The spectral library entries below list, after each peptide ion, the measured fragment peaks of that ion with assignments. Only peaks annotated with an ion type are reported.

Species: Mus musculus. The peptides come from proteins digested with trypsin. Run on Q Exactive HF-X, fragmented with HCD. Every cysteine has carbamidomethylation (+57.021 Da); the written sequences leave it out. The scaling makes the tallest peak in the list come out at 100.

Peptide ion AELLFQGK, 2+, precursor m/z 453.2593
101.0714 20 <imm Q> / 102.0555 49 <imm E> / 120.0812 42 <imm F> / 129.1025 71 <y1-H2O>
130.0865 24 <y1-NH3> / 147.1130 33 <y1> / 173.0925 98 <a2> / 201.0872 100 <b2>
204.1348 22 <y2> / 314.1748 27 <b3> / 315.1667 18 <y3-NH3> / 332.1923 26 <y3>
479.2615 69 <y4> / 592.3466 59 <y5> / 705.4290 76 <y6>
Reliability: very high, 99%

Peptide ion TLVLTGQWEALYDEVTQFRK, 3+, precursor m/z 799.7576
101.0712 13 <imm Q> / 102.0551 10 <imm E> / 120.0812 57 <imm F> / 129.1024 32 <y1-H2O>
130.0861 11 <y1-NH3> / 136.0758 22 <imm Y> / 147.1126 16 <y1> / 159.0917 21 <imm W>
185.1647 17 <LV-CO internal> / 187.1444 79 <a2> / 201.1229 9 <VT internal> / 213.1598 10 <LV internal>
215.1392 100 <b2> / 217.1345 7 <y3-NH3++> / 314.2086 35 <b3> / 679.3892 10 <y5>
842.9149 10 <y13++> / 907.4844 13 <y7> / 935.4516 40 <y15++> / 985.9847 39 <y16++>
1042.5337 26 <y17++> / 1043.0309 41 <y17++ isotope> / 1092.0614 23 <y18++> / 1185.5841 19 <y9>
1369.6886 8 <y11>
Reliability: very high, 99%